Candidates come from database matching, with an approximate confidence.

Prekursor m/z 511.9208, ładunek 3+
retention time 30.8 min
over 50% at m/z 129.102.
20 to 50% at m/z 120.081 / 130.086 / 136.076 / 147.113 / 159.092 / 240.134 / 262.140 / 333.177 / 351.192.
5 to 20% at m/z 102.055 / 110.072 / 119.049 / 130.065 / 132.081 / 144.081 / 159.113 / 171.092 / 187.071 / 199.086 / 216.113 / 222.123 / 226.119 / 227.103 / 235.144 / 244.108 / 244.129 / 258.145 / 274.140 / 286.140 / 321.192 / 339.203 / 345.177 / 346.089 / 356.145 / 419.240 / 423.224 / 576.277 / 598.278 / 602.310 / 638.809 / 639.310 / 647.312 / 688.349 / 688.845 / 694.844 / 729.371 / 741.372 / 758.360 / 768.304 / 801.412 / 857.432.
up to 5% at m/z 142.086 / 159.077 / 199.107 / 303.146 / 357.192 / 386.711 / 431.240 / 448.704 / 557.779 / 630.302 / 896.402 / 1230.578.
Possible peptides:
#1 (-17.03)-QKVGELKDDDFEK (0.99)
Modified residues: cyclisation to pyroglutamate on the N-terminus; Theoretical neutral mass: 1532.7359 Da; Explained intensity: 47%; Backbone bonds with an ion: 6 of 12; From protein: Dual specificity mitogen-activated protein kinase kinase 1 (Map2k1, P31938); Protein positions: 58-70; Measured neutral mass: 1532.741 Da; Residues the ladder does not order: Q1-K2, G4-L6, F11-E12
Peak annotations: y1-H2O 129.102, y1 147.113, imm. F 120.081, y1-NH3 130.086, b2 240.134, y6 768.304, imm. E 102.055, b2-H2O 222.123, y11-H2O^2 13C 639.310, y11-H2O^2 638.809, y3 423.224, b3 339.203, b3-H2O 321.192, int. VGE 286.140, y10^2 598.278, y2-H2O 258.145, int. DDD 346.089, y7 896.402, y7^2 448.704

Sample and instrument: This sample is of Mus musculus origin. The sample: fraction: SAX fraction pH 3. Peptides were produced with trypsin as the protease. Frag. method: HCD.